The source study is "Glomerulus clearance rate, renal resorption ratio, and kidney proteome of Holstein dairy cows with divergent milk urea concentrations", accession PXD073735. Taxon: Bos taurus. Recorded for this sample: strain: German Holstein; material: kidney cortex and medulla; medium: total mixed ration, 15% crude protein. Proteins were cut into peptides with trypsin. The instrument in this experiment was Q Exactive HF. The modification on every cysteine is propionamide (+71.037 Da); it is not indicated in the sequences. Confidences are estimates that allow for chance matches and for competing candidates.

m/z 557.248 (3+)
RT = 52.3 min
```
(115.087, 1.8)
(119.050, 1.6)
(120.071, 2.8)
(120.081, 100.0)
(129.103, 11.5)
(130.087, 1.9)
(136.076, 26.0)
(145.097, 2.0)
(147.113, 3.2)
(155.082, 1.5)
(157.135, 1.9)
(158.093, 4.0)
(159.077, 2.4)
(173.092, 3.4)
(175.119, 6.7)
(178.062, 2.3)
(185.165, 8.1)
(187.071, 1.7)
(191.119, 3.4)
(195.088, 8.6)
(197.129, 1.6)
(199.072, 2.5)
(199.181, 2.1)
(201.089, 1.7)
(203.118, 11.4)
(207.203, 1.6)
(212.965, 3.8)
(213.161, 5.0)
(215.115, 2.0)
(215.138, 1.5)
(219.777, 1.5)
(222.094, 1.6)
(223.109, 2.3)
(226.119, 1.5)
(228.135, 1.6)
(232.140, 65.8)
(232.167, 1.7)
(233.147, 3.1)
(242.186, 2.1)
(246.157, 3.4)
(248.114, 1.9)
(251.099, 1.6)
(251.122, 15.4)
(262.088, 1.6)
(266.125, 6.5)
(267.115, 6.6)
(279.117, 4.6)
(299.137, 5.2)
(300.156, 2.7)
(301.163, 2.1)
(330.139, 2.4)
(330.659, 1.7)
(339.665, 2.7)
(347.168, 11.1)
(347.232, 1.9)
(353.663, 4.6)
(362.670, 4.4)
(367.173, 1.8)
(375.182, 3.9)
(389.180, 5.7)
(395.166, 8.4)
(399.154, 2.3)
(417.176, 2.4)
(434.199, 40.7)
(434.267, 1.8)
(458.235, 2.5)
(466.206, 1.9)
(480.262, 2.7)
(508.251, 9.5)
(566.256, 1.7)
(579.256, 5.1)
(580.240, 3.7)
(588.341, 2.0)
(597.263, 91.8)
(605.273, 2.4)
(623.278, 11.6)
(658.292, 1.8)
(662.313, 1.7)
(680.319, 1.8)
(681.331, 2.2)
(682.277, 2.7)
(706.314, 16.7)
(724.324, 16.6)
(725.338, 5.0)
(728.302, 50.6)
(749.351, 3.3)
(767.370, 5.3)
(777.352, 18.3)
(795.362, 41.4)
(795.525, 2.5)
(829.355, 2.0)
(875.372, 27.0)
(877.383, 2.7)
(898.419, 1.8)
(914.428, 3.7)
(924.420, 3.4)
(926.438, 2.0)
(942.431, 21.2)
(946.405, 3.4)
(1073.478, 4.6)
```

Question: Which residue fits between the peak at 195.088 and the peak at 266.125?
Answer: Subtraction gives 71.037, which matches the residue mass of alanine (A) (71.037).

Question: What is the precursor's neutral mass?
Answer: Computed: 1668.722 Da. Method: (m/z − 1.00728) × 3.

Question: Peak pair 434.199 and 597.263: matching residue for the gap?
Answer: The peaks are 163.064 apart, matching tyrosine (Y) with residue mass 163.063.

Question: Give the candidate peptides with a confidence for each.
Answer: GHAELDTAFMYSDGR (99%)

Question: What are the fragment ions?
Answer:
175.119 → y1+
232.140 → y2+
347.168 → y3+
434.199 → y4+
597.263 → y5+
299.137 → y5++
728.302 → y6+
875.372 → y7+
946.405 → y8+
195.088 → b2+
266.125 → b3+
395.166 → b4+
508.251 → b5+
623.278 → b6+
724.324 → b7+
362.670 → b7++
795.362 → b8+
942.431 → b9+
1073.478 → b10+
158.093 → y1-NH3+
215.115 → y2-NH3+
330.139 → y3-NH3+
417.176 → y4-NH3+
579.256 → y5-H2O+
580.240 → y5-NH3+
248.114 → b3-H2O+
605.273 → b6-H2O+
706.314 → b7-H2O+
353.663 → b7-H2O++
777.352 → b8-H2O+
389.180 → b8-H2O++
924.420 → b9-H2O+
367.173 → a4+
767.370 → a8+
145.097 → int. TA-CO
155.082 → int. TA-H2O
173.092 → int. TA
201.089 → int. AE
251.122 → int. FM-CO
279.117 → int. FM
120.081 → imm. F
136.076 → imm. Y
233.147 → y2+ iso1

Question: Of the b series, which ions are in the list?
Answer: b2, b3, b4, b5, b6, b7, b8, b9 and b10.

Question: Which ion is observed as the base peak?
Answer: The peak at m/z 120.081 comes from imm. F, that is, the immonium ion of phenylalanine.

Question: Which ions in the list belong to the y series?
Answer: y1, y2, y3, y4, y5, y6, y7 and y8.